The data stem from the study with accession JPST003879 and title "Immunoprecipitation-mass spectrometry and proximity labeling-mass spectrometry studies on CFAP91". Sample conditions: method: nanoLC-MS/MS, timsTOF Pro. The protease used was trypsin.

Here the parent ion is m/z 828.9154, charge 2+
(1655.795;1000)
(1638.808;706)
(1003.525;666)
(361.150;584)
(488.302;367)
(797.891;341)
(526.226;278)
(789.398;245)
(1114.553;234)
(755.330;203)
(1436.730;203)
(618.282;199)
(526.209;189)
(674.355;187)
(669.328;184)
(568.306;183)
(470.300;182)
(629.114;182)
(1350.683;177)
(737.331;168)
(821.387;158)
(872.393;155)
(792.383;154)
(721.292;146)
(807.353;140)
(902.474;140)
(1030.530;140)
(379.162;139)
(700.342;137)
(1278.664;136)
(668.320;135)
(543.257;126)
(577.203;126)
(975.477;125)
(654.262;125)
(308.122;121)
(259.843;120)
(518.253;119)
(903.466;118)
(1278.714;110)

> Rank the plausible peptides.
(cam)-YSAFQTLDGEIDLK - probable, 90%

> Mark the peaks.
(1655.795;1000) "?"
(1638.808;706) "?"
(1003.525;666) "y9"
(361.150;584) "b3-H2O"
(488.302;367) "y4"
(797.891;341) "?"
(526.226;278) "b4"
(789.398;245) "y7"
(1114.553;234) "y10-NH3"
(755.330;203) "b6"
(1436.730;203) "y13"
(618.282;199) "?"
(526.209;189) "?"
(674.355;187) "y6"
(669.328;184) "?"
(568.306;183) "?"
(470.300;182) "y4-H2O"
(629.114;182) "?"
(1350.683;177) "?"
(737.331;168) "b6-H2O"
(821.387;158) "?"
(872.393;155) "?"
(792.383;154) "?"
(721.292;146) "?"
(807.353;140) "?"
(902.474;140) "y8"
(1030.530;140) "?"
(379.162;139) "b3"
(700.342;137) "?"
(1278.664;136) "y11"
(668.320;135) "?"
(543.257;126) "?"
(577.203;126) "?"
(975.477;125) "?"
(654.262;125) "?"
(308.122;121) "b2"
(259.843;120) "?"
(518.253;119) "?"
(903.466;118) "?"
(1278.714;110) "?"

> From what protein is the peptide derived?
Intraflagellar transport protein 43 homolog (Ift43, Q9DA69), residues 140 to 153.